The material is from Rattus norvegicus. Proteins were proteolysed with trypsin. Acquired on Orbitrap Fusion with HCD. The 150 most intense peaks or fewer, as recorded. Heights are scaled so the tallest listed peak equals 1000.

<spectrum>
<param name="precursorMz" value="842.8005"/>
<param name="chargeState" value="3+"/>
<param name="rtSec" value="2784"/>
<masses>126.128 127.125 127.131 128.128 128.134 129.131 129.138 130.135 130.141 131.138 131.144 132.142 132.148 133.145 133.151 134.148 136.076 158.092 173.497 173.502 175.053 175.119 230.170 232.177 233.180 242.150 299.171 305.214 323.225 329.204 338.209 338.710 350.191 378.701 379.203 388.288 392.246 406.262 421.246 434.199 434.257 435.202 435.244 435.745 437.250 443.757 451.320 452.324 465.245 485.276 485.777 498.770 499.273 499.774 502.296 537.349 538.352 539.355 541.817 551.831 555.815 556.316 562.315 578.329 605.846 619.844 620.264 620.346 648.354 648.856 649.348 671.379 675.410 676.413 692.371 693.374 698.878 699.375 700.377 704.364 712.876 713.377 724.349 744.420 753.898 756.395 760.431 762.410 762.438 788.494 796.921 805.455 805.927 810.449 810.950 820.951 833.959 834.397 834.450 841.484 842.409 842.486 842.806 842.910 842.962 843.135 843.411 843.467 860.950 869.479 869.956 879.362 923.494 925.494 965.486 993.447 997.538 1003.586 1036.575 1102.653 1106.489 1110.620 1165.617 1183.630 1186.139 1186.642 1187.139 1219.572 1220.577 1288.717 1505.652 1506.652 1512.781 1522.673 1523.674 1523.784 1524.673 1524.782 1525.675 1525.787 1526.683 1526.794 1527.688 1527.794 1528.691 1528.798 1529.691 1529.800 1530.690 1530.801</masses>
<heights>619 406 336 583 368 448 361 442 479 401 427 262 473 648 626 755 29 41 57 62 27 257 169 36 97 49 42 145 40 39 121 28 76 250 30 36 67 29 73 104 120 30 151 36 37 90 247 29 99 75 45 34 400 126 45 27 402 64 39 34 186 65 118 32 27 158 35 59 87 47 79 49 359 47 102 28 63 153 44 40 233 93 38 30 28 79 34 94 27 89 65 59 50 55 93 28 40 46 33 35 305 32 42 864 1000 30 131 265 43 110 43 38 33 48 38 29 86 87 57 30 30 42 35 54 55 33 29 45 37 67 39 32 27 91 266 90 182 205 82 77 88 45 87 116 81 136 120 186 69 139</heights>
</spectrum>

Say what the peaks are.
134.148 -> reporter ion, 133.145 -> reporter ion, 133.151 -> reporter ion, 126.128 -> reporter ion, 128.128 -> reporter ion, 130.141 -> reporter ion, 132.148 -> reporter ion, 129.131 -> reporter ion, 130.135 -> reporter ion, 131.144 -> reporter ion, 127.125 -> reporter ion, 538.352 -> y2+, 131.138 -> reporter ion, 499.273 -> b6++, 128.134 -> reporter ion, 129.138 -> reporter ion, 675.410 -> y3+, 127.131 -> reporter ion, 132.142 -> reporter ion, 378.701 -> b4++, 451.320 -> y1+, 712.876 -> b10++, 555.815 -> b7++, 619.844 -> b8++, 699.375 -> b3+, 435.244 -> b5++, 305.214 -> tag ion, 499.774 -> b6++ iso1, 338.209 -> y3++, 434.257 -> b1+, 562.315 -> b2+, 869.479 -> b5+, 762.410 -> b11++, 713.377 -> b10++ iso1, 788.494 -> y4+, 1003.586 -> y6+, 648.354 -> b9++, 997.538 -> b6+, 756.395 -> b4+, 350.191 -> b3++, 1288.717 -> y9+, 796.921 -> b12-H2O++, 556.316 -> b7++ iso1, 539.355 -> y2+ iso1, 620.346 -> b8++ iso1, 805.927 -> b12++, 671.379 -> a3+, 242.150 -> internal LQ, 676.413 -> y3+ iso1, 648.856 -> b9++ iso1, 502.296 -> y6++, 700.377 -> b3+ iso1, 869.956 -> b13++, 860.950 -> b13-H2O++, 842.806 -> prec+++, 1110.620 -> b7+, 299.171 -> internal GLQ, 704.364 -> b10-NH3++, 329.204 -> y3-H2O++, 435.745 -> b5++ iso1, 841.484 -> a5+, 551.831 -> y7++, 842.486 -> a5+ iso1, 1102.653 -> y7+, 843.135 -> prec+++ iso1, 379.203 -> b4++ iso1, 406.262 -> a1+, 452.324 -> y1+ iso1, 753.898 -> b11-NH3++, 820.951 -> y12-NH3++, 338.710 -> y3++ iso1

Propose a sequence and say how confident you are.
[+304.2071]-EQHGLQLQGEVSQLHSK[+304.2071]
P(correct): 99%
Could also be: none close

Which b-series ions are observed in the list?
b1, b2, b3, b4, b5, b6, b7, b8, b9, b10, b11, b12 and b13.

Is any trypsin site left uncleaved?
Missed sites: 0.

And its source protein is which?
Early endosome antigen 1 (Eea1, A0A8I6AIN6), residues 553 to 569.

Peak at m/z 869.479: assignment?
The annotation at m/z 869.479 is b5+, which stands for the first 5 residues (EQHGL), charge 1+.